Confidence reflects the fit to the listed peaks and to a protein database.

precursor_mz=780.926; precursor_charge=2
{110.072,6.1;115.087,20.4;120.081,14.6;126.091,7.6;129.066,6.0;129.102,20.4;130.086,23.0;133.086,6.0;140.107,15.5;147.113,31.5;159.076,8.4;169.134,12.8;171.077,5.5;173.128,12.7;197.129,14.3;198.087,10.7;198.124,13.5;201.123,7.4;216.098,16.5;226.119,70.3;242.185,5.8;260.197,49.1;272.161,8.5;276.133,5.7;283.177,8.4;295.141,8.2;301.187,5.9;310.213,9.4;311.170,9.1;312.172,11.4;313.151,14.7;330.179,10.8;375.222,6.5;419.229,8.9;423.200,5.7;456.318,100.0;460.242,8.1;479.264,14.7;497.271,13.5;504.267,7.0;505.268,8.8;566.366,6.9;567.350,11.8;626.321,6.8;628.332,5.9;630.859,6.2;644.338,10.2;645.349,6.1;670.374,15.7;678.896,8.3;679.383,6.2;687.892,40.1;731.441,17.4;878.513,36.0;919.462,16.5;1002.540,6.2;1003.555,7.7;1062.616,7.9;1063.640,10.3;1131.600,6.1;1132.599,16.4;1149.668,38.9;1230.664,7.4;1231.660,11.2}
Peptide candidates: {"DAPQSK(+56.03)FFQPVLK": "90%"}
Elemental formula: C74H113N17O20
Monoisotopic mass: 1559.8348 Da
Share of listed intensity explained: 67%
Protein: 2,4-dienoyl-CoA reductase [(3E)-enoyl-CoA-producing], mitochondrial (Decr1, Q9CQ62)
Protein's organism: Mus musculus
Stretches of unproven order: D1-A2, P3-Q4, S5-K6, F8-Q9, P10-V11
Explained peaks:
- y4, 456.318
- internal PQ, 226.119
- y2, 260.197
- y11^2, 687.892
- y9, 1149.668
- y7, 878.513
- y1, 147.113
- y1-NH3, 130.086
- y1-H2O, 129.102
- y6, 731.441
- internal QS, 216.098
- internal K(+56.03)FF, 479.264
- internal PQS, 313.151
- Imm-F, 120.081
- internal PV, 197.129
- internal PQ-CO, 198.124
- internal PQSK(+56.03), 497.271
- internal PV-CO, 169.134
- y5-NH3, 567.350
- internal QS-H2O, 198.087
- internal PQSK(+56.03)F, 644.338
- internal PVL, 310.213
- internal SK(+56.03)F, 419.229
- internal SK(+56.03), 272.161
- a2, 159.076
- internal PQS-H2O, 295.141
- y11-NH3^2, 679.383
- y2-H2O, 242.185
- internal FFQ, 423.200
- internal FQ, 276.133

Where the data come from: The analysed material came from Mus musculus. Sample details: strain: 3T3-L1; material: differentiating adipocyte cells; extract: acetyl-lysine peptide immunoaffinity enrichment. Protease used: trypsin. Instrument | Q Exactive HF.